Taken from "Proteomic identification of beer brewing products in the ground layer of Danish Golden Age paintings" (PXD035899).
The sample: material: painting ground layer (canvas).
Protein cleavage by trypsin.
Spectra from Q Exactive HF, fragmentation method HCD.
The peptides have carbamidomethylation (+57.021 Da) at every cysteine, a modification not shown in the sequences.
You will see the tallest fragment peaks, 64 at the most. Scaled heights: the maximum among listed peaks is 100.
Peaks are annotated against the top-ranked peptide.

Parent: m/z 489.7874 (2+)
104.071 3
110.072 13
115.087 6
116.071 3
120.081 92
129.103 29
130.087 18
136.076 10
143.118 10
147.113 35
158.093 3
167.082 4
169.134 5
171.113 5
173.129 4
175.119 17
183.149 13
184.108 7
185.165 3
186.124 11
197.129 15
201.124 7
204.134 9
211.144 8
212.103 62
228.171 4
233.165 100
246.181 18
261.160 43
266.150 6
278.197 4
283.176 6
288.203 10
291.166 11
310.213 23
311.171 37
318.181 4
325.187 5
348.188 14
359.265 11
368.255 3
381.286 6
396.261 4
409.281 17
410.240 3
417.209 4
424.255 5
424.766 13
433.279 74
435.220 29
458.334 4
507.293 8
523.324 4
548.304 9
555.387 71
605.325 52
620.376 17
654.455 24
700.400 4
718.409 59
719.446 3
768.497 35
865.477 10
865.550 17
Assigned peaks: y1 147.113, y2 204.134, y3 291.166, y4 348.188, y5 435.220, y6 548.304, y7 605.325, y8 718.409, y9 865.477, b2 261.160, y1-18 129.103, y1-17 130.087, y2-18 186.124, y5-18 417.209, y8-18 700.400, a2 233.165, internal LG-28 143.118, internal LG 171.113, internal LS-28 173.129, internal LS 201.124, internal FLG 318.181, immonium F 120.081
ID: LFLGLSGSGK
Estimated confidence: high
Mods: none
Calculated mass: 977.5546 Da
Precursor error: +5.8 ppm
Intensity explained: 48%
Bond coverage: 9 of 9
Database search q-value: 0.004
Measured neutral mass: 977.560 Da
Peptide ends: one end was not made by the enzyme
Residues the ladder does not order: none